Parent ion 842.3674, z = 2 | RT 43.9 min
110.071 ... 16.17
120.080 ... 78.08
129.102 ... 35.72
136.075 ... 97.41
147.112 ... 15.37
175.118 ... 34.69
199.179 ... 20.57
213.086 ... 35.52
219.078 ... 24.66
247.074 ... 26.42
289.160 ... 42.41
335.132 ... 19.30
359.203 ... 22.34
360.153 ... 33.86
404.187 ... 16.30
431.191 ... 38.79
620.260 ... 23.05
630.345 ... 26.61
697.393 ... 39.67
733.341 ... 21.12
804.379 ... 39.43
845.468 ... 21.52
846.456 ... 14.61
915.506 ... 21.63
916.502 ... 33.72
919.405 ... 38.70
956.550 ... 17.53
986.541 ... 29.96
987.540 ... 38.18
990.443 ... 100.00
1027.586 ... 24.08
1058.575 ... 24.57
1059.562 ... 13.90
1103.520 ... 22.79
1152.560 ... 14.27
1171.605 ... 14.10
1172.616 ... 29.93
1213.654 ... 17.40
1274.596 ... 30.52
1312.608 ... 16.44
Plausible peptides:
* DMYGNIADALTDDNR 0.99
Modifications: none
Chemical formula: C68H106N20O28S
Calculated mass: 1682.7206 Da
Precursor mass error: -0.2 ppm
Backbone bonds with an ion: 11 of 14
Observed mass: 1682.720 Da
Peak annotations: 136.075 (imm(Y)), 175.118 (y_1), 219.078 (a_2), 247.074 (b_2), 289.160 (y_2), 335.132 (YGN internal), 404.187 (y_3), 620.260 (y_5), 733.341 (y_6), 804.379 (y_7), 919.405 (y_8), 990.443 (y_9), 1103.520 (y_10), 1274.596 (y_12)

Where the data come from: Enzyme: trypsin. Data were collected with HCD fragmentation on Orbitrap Exploris 480.